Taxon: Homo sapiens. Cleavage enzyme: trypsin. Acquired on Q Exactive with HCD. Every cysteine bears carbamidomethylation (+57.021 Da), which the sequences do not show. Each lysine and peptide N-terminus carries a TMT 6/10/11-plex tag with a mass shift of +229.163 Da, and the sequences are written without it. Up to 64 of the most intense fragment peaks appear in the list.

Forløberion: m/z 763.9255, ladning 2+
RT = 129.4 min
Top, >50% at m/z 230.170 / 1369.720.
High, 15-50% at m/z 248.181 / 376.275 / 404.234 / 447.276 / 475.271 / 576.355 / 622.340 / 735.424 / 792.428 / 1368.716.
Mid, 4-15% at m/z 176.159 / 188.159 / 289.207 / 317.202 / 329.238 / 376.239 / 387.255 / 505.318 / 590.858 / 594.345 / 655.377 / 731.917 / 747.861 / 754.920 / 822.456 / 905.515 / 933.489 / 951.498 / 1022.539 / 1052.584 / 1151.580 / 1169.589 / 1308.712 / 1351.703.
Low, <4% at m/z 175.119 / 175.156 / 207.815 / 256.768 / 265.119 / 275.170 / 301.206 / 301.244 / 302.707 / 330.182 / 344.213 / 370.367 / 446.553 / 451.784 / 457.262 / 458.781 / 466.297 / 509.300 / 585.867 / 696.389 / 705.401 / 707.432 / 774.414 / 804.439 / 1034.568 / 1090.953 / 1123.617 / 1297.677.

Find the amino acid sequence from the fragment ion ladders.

In neutral form, the 2+ precursor at m/z 763.9255 has a mass of 1525.836 Da.

y ladder as read from the C-terminus, with water plus a proton (19.018) as the base:
y1 376.275: +357.257 = K(+229.16)
y2 505.318: +129.043 = E
y3 576.355: +71.037 = A
y4 705.401: +129.046 = E
y5 792.428: +87.027 = S
y6 905.515: +113.087 = L/I
y7 1052.584: +147.069 = F
y8 1123.617: +71.033 = A
MH+ - last y ion: 403.23 = tentatively S + S, after taking off the terminal +229.16

b ladder as read from the N-terminus, with a proton (1.007) as the base:
b1 317.202: +316.195 = S with the terminal +229.16
b2 404.234: +87.032 = S
b3 475.271: +71.037 = A
b4 622.340: +147.069 = F
b5 735.424: +113.084 = L/I
b6 822.456: +87.032 = S
b7 951.498: +129.042 = E
b8 1022.539: +71.041 = A
b9 1151.580: +129.041 = E
Final b -> MH+ less water: 357.25 = K(+229.16)

The spectrum is assigned to SSAFISEAEK, calculated mass 1525.839 Da. The masses do not tell L from I, so that choice is not read from the ladders.

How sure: 0.99
Explained peaks: {"tag ion": 230.17, "a1": 289.21, "b1": 317.20, "a2": 376.24, "y1": 376.28, "b2": 404.23, "a3": 447.28, "b3-18": 457.26, "b3": 475.27, "y2": 505.32, "y3": 576.36, "a4": 594.35, "b4": 622.34, "y4": 705.40, "a5": 707.43, "b5": 735.42, "precursor-18^2": 754.92, "y5-18": 774.41, "y5": 792.43, "b6-18": 804.44, "b6": 822.46, "y6": 905.52, "b7-18": 933.49, "b7": 951.50, "b8": 1022.54, "y7-18": 1034.57, "y7": 1052.58, "y8": 1123.62, "b9": 1151.58}